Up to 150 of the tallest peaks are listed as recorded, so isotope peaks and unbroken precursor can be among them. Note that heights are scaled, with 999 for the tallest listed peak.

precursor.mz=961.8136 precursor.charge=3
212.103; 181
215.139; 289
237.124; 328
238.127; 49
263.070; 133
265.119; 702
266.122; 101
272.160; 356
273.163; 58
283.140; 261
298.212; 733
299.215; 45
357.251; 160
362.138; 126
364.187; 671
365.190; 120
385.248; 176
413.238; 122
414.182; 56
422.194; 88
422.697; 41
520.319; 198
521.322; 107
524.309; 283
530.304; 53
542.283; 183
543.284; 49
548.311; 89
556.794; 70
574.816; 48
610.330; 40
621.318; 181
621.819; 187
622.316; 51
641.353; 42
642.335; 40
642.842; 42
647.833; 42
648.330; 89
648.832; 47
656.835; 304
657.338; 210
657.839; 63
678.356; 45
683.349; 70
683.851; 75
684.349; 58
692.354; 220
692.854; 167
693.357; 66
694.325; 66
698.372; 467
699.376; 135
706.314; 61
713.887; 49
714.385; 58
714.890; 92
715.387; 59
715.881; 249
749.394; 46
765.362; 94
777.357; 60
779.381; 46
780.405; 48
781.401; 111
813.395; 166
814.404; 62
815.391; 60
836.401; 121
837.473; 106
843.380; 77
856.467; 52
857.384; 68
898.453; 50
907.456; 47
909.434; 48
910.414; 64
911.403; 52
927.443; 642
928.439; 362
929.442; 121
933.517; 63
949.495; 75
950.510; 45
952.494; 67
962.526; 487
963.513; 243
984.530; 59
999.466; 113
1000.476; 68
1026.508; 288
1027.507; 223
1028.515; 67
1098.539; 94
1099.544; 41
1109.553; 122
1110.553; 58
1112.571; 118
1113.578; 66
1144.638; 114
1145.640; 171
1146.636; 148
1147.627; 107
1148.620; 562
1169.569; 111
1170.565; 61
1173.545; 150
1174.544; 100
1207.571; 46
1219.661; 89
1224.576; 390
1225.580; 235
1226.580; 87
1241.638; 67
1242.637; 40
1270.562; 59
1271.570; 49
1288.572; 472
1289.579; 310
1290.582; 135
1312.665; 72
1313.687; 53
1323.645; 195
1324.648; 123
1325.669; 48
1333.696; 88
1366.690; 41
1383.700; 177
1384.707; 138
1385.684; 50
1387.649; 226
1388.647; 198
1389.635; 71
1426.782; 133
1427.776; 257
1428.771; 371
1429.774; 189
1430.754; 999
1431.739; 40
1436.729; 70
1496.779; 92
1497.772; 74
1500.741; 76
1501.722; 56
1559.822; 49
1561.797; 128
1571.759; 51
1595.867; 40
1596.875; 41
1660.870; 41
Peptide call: TLGLYGK[+8.0142]DQQEAALVDM[+15.9949]VNDGVEDLR[+10.0083]
Match confidence: 99%
PTMs: a heavy SILAC label on K7, oxidation on M17 and a heavy SILAC label on R26
Elemental formula: C109[13C]12H197N27[15N]6O45S
Mass error: +3.6 ppm
Cleavages seen: 21 of 25
Protein's organism: Homo sapiens
Measured neutral mass: 2882.419 Da
Assignments: 298.212 y2+, 413.238 y3+, 542.283 y4+, 641.353 y5+, 698.372 y6+, 813.395 y7+, 927.443 y8+, 1026.508 y9+, 1173.545 y10+, 1288.572 y11+, 1387.649 y12+, 694.325 y12++, 1571.759 y14+, 215.139 b2+, 272.160 b3+, 385.248 b4+, 548.311 b5+, 856.467 b8+, 984.530 b9+, 556.794 b10++, 1241.638 b11+, 621.318 b11++, 1312.665 b12+, 656.835 b12++, 1383.700 b13+, 692.354 b13++, 1496.779 b14+, 1595.867 b15+, 909.434 y8-H2O+, 910.414 y8-NH3+, 1109.553 y10-CH4SO+, 1224.576 y11-CH4SO+, 1270.562 y11-H2O+, 1323.645 y12-CH4SO+, 1436.729 y13-CH4SO+, 530.304 b5-H2O+, 647.833 b12-H2O++, 683.349 b13-H2O++, 357.251 a4+, 263.070 int. DM[+15.9949], 362.138 int. VDM[+15.9949], 273.163 b3+ isotope, 299.215 y2+ isotope, 543.284 y4+ isotope, 621.819 b11++ isotope, 622.316 b11++ 2nd isotope, 657.338 b12++ isotope, 657.839 b12++ 2nd isotope, 683.851 b13-H2O++ isotope, 684.349 b13-H2O++ 2nd isotope, 692.854 b13++ isotope, 693.357 b13++ 2nd isotope, 699.376 y6+ isotope, 814.404 y7+ isotope, 928.439 y8+ isotope, 929.442 y8+ 2nd isotope, 1027.507 y9+ isotope, 1028.515 y9+ 2nd isotope, 1110.553 y10-CH4SO+ isotope, 1174.544 y10+ isotope, 1225.580 y11-CH4SO+ isotope, 1226.580 y11-CH4SO+ 2nd isotope, 1242.637 b11+ isotope, 1271.570 y11-H2O+ isotope, 1289.579 y11+ isotope, 1290.582 y11+ 2nd isotope, 1324.648 y12-CH4SO+ isotope, 1384.707 b13+ isotope, 1388.647 y12+ isotope, 1497.772 b14+ isotope, 1596.875 b15+ isotope

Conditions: organism=Homo sapiens. The study asks how cells tolerate RNA damage caused by the chemotherapeutic nucleoside analogue azacytidine, and identifies RNF25 as a resistance factor and GCN1/GCN2 as mediators of the integrated stress response. Triple-SILAC-labelled HAP1 cells of different genotypes (control AAVS, RNF25, GCN1 or GCN2 knockout) were treated with cytidine or azacytidine for 4 hours. Labels were pooled, and ubiquitylome (diGly) and phosphoproteome enrichments were analysed. The digestion used trypsin. Spectra from Q Exactive Plus, fragmentation method HCD.